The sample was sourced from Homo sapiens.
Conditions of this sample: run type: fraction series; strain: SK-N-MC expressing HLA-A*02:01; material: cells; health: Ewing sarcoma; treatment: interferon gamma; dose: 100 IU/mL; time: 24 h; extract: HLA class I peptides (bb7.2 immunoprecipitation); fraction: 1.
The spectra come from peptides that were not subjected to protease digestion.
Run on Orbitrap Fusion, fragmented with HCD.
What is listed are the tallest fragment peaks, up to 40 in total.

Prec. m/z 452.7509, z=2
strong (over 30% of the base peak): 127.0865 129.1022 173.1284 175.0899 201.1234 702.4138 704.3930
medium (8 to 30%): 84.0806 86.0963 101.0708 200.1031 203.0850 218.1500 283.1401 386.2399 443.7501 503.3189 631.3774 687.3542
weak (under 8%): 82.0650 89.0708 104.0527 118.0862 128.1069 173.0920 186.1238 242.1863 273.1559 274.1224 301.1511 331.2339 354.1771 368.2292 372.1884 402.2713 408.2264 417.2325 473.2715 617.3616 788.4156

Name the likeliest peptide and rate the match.
AMAQTAIKA (almost certain, 99%)

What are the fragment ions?
218.15  y_2
331.23  y_3
402.27  y_4
503.32  y_5
631.38  y_6
702.41  y_7
417.23  y_8(2+)
203.09  b_2
274.12  b_3
687.35  b_7
408.23  b_8(2+)
201.12  y_2-17
175.09  a_2
283.14  int. AQT-18
301.15  int. AQT
372.19  int. AQTA
84.08  imm(K-17)
86.10  imm(L/I)
101.07  imm(Q)
104.05  imm(M)

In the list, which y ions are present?
y2, y3, y4, y5, y6, y7 and y8.